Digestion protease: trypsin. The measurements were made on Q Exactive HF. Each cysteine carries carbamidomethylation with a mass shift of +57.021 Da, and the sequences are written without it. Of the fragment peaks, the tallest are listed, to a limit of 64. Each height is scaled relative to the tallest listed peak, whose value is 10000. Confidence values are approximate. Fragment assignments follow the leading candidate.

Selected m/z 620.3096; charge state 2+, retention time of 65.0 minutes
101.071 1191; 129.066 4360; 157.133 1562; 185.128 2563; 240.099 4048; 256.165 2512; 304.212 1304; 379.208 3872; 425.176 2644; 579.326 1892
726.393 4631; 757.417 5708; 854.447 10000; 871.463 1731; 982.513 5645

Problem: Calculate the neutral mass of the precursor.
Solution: The neutral mass is 1238.605 Da, from (m/z − 1.00728) × 2.

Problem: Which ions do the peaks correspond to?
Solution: 854.45 [y8+], 982.51 [y9+], 726.39 [y6+], 129.07 [internal-GA], 240.10 [b2-H2O+], 379.21 [y3+], 425.18 [b4-H2O+], 579.33 [y5+], 101.07 [immonium Q]

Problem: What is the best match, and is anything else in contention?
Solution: EQQGAFTVGFR (0.99)